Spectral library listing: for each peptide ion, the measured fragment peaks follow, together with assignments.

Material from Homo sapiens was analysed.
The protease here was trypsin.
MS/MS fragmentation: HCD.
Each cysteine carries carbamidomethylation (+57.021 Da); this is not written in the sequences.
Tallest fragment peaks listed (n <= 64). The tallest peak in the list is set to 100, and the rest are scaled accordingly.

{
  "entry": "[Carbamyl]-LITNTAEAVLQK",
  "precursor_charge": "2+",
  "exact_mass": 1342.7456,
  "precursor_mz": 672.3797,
  "moz": [143.119, 147.112, 154.973, 157.097, 162.017, 173.127, 185.165, 187.144, 197.129, 199.181, 215.137, 216.097, 220.524, 227.174, 240.133, 242.150, 242.184, 245.740, 249.161, 254.149, 257.159, 258.144, 270.180, 275.171, 315.164, 317.145, 333.614, 353.217, 357.213, 388.255, 415.231, 487.322, 529.786, 531.310, 551.255, 558.362, 562.503, 562.598, 586.310, 590.830, 608.234, 635.321, 661.867, 687.406, 688.410, 717.377, 748.406, 758.436, 783.393, 793.409, 800.434, 859.489, 871.555, 956.506, 973.527, 975.529, 1056.557, 1057.558, 1058.549, 1070.584, 1074.579, 1158.667, 1187.669],
  "I": [4, 18, 3, 57, 3, 4, 4, 4, 6, 20, 6, 8, 5, 8, 5, 7, 4, 4, 4, 11, 5, 12, 47, 19, 5, 5, 5, 8, 7, 36, 5, 7, 6, 5, 6, 19, 28, 14, 6, 6, 7, 8, 11, 8, 9, 6, 6, 41, 7, 6, 8, 37, 6, 10, 43, 7, 8, 24, 10, 7, 100, 7, 27],
  "assignment": ["", "y(1)", "", "b(1)", "", "", "", "int(IT-CO)", "int(IT-H2O)", "", "int(IT)", "int(TN)", "", "", "", "int(LQ)", "a(2)", "", "", "", "y(2)-H2O", "y(2)-NH3", "b(2)", "y(2)", "", "int(TNT)", "", "b(3)-H2O", "", "y(3)", "", "y(4)", "", "", "", "y(5)", "", "", "b(5)", "", "", "", "", "y(6)", "", "", "", "y(7)", "", "", "", "y(8)", "", "b(9)", "y(9)", "", "y(10)-H2O", "y(10)-NH3", "", "", "y(10)", "", "y(11)"]
}
Estimated confidence: confident

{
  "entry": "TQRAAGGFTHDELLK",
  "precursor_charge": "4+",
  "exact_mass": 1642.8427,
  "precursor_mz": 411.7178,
  "moz": [143.118, 145.097, 147.113, 173.092, 175.119, 207.112, 215.138, 249.159, 260.197, 377.709, 386.216, 389.200, 392.197, 428.233, 436.565, 442.227, 445.745, 456.612, 457.288, 464.272, 472.252, 479.249, 485.246, 486.759, 490.919, 500.284, 509.263, 510.966, 512.733, 514.938, 515.273, 521.244, 521.739, 532.286, 532.800, 541.286, 558.787, 560.787, 571.769, 577.252, 578.274, 585.766, 597.325, 611.372, 611.865, 617.349, 633.831, 636.292, 642.310, 650.388, 654.345, 659.827, 688.348, 692.905, 693.399, 698.358, 701.898, 702.400, 713.345, 754.409, 777.398, 789.399, 820.445, 855.455],
  "I": [50, 25, 47, 24, 22, 23, 12, 18, 17, 17, 11, 17, 11, 27, 13, 11, 31, 48, 13, 18, 18, 10, 14, 21, 35, 35, 46, 100, 10, 41, 50, 18, 20, 13, 24, 13, 26, 14, 18, 18, 10, 40, 20, 12, 10, 28, 23, 29, 23, 10, 29, 15, 15, 17, 14, 21, 11, 15, 12, 24, 12, 14, 10, 16],
  "assignment": ["", "", "y(1)", "", "", "", "", "", "y(2)", "y(6) 2+", "b(3)", "", "", "y(7) 2+", "", "", "", "", "", "", "y(13) 3+", "", "", "", "", "", "", "", "", "y(14) 3+", "y(14) 3+ M+1", "", "", "", "", "", "y(10) 2+", "", "b(11) 2+", "", "", "", "", "", "", "y(5)", "", "b(12) 2+", "", "", "", "", "", "", "", "", "", "", "", "y(6)", "", "b(8)", "", "y(7)"]
}
Estimated confidence: confident

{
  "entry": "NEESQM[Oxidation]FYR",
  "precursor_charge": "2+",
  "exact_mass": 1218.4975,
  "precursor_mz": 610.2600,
  "moz": [129.103, 175.120, 181.061, 199.072, 216.099, 218.151, 226.083, 226.119, 235.120, 244.094, 272.172, 306.992, 338.184, 355.072, 373.136, 391.693, 427.210, 479.529, 479.862, 485.255, 496.986, 507.975, 518.267, 527.275, 537.299, 539.518, 541.301, 557.270, 578.257, 592.249, 592.744, 599.603, 600.829, 601.335, 601.751, 601.823, 604.282, 604.955, 605.284, 632.287, 646.343, 705.373, 709.860, 723.328, 725.130, 725.322, 725.531, 725.736, 760.344, 776.407, 777.385, 783.384, 792.348, 792.847, 808.769, 847.380, 853.410, 854.426, 855.487, 878.432, 912.423, 946.385, 976.421, 1115.451],
  "I": [29, 36, 12, 13, 44, 20, 30, 12, 12, 89, 40, 63, 27, 71, 44, 10, 11, 14, 12, 25, 11, 11, 22, 11, 12, 15, 14, 18, 7, 14, 21, 7, 50, 54, 15, 18, 13, 40, 28, 25, 50, 12, 15, 11, 25, 21, 15, 9, 28, 7, 13, 27, 16, 17, 12, 90, 16, 7, 12, 35, 18, 11, 100, 35],
  "assignment": ["", "y(1)", "", "", "a(2)", "", "b(2)-H2O", "", "", "b(2)", "", "", "y(2)", "", "b(3)", "", "", "", "", "y(3)", "", "", "", "", "", "", "", "", "prec-CH4SO 2+", "", "", "", "", "", "prec-NH3 2+", "", "", "", "", "y(4)", "", "", "", "", "", "", "", "", "y(5)", "", "", "y(6)-CH4SO", "", "", "", "y(6)", "", "", "", "", "y(7)-CH4SO", "", "y(7)", ""]
}
Estimated confidence: confident

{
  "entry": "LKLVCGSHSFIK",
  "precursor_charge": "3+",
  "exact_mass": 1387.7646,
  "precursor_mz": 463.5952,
  "moz": [102.055, 110.071, 112.087, 117.102, 119.049, 120.081, 129.102, 130.086, 133.043, 136.075, 147.113, 158.092, 175.119, 185.165, 195.113, 197.164, 212.139, 213.159, 218.150, 224.175, 225.098, 225.160, 233.091, 239.647, 242.186, 260.106, 260.196, 270.180, 274.186, 322.186, 355.270, 359.027, 360.028, 361.024, 387.272, 407.266, 417.750, 426.209, 430.089, 459.713, 461.260, 468.224, 478.287, 494.298, 499.281, 499.790, 517.757, 529.181, 556.796, 574.299, 605.305, 613.816, 629.303, 631.353, 658.239, 676.250, 689.371, 761.337, 775.413, 789.333, 917.423, 918.417, 935.439, 1034.502],
  "I": [3, 11, 3, 2, 4, 9, 100, 11, 6, 42, 13, 2, 15, 19, 5, 4, 4, 4, 2, 2, 2, 2, 4, 11, 4, 2, 2, 2, 2, 2, 2, 3, 6, 4, 3, 2, 2, 2, 2, 2, 2, 6, 3, 4, 8, 3, 2, 3, 4, 2, 3, 3, 2, 2, 3, 4, 3, 2, 7, 4, 2, 2, 13, 3],
  "assignment": ["", "imm(H)", "", "", "", "imm(F)", "y(1)-H2O", "y(1)-NH3", "imm(C(cam))", "", "y(1)", "", "", "", "", "", "", "", "", "b(2)-H2O", "", "b(2)-NH3", "", "", "b(2)", "", "y(2)", "", "", "", "b(3)", "", "", "", "", "y(3)", "", "", "", "y(8)-NH3 2+", "", "y(8) 2+", "", "y(4)", "", "", "y(9) 2+", "", "", "y(10) 2+", "", "", "", "y(5)", "", "", "", "", "y(7)", "", "y(8)-H2O", "y(8)-NH3", "y(8)", "y(9)"]
}
Estimated confidence: confident

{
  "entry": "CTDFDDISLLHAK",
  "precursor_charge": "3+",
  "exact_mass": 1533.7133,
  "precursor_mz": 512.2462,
  "moz": [110.072, 120.082, 125.072, 129.103, 130.066, 130.087, 133.044, 136.076, 137.117, 143.082, 147.113, 153.066, 159.077, 159.092, 166.061, 171.077, 172.043, 173.129, 181.109, 185.128, 185.167, 189.070, 189.087, 197.129, 199.109, 201.124, 209.104, 217.065, 217.083, 218.151, 223.156, 226.119, 231.064, 234.091, 234.125, 235.109, 251.151, 262.085, 263.104, 322.190, 337.203, 355.210, 359.104, 360.117, 364.237, 377.113, 378.130, 423.276, 451.273, 468.295, 493.164, 494.305, 496.191, 522.310, 524.190, 544.801, 555.316, 581.380, 639.219, 668.411, 669.423, 736.228, 754.248, 1011.587],
  "I": [100, 68, 5, 38, 3, 14, 28, 6, 17, 4, 17, 5, 4, 4, 10, 21, 4, 39, 13, 5, 3, 14, 4, 4, 5, 30, 34, 4, 4, 12, 10, 5, 3, 20, 4, 32, 25, 23, 13, 12, 4, 45, 18, 3, 10, 40, 16, 13, 13, 22, 4, 4, 10, 14, 4, 3, 3, 18, 6, 51, 16, 5, 12, 4],
  "assignment": ["imm(H)", "imm(F)", "", "y(1)-H2O", "", "y(1)-NH3", "a(1)", "", "", "", "y(1)", "", "", "", "", "", "", "", "int(HA-CO)", "", "", "", "int(TD-CO)", "", "", "y(2)-NH3", "int(HA)", "", "int(TD)", "y(2)", "int(LH-CO)", "", "int(DD)", "a(2)", "", "int(DF-CO)", "int(LH)", "b(2)", "int(DF)", "int(LHA)", "", "y(3)", "b(3)-H2O", "", "int(LLH)", "b(3)", "int(DFD)", "", "y(4)-NH3", "y(4)", "", "", "a(4)", "", "b(4)", "", "", "y(5)", "b(5)", "y(6)", "", "b(6)-H2O", "b(6)", ""]
}
Estimated confidence: confident